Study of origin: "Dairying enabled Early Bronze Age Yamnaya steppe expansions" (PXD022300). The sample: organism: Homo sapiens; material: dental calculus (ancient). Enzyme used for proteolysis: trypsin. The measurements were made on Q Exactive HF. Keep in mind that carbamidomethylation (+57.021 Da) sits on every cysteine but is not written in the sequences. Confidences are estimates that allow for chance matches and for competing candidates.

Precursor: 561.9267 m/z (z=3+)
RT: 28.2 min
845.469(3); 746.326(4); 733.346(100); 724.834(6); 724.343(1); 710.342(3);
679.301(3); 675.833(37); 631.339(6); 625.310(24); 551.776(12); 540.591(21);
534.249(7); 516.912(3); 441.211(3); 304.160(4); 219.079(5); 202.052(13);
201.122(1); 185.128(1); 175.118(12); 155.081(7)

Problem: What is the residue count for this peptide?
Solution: Peptide length = 14 residues.

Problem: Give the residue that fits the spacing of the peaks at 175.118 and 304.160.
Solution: The gap comes to 129.042. The residue that fits is glutamate (E), residue mass 129.043.

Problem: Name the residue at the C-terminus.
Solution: Residue: arginine (R).

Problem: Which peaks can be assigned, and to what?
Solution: 175.118 -> y1, 304.160 -> y2, 534.249 -> y4, 746.326 -> y6, 551.776 -> y9++, 625.310 -> y10++, 675.833 -> y11++, 733.346 -> y12++, 219.079 -> b2, 724.343 -> y12-H2O++, 724.834 -> y12-NH3++, 155.081 -> b2-CH4SO, 540.591 -> parent-CH4SO+++, 201.122 -> SL internal

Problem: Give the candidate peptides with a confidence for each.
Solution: AM(ox)DTFSLRPDETER [99%]

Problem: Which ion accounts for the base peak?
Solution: The m/z 733.346 peak is y12++, meaning the last 12 residues (DTFSLRPDETER), charge 2+.

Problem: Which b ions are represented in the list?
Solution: b2.

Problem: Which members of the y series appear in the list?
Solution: y1, y2, y4, y6, y9, y10, y11 and y12.

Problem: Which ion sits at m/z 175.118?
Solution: m/z 175.118 represents y1, namely the last residue (R), charge 1+.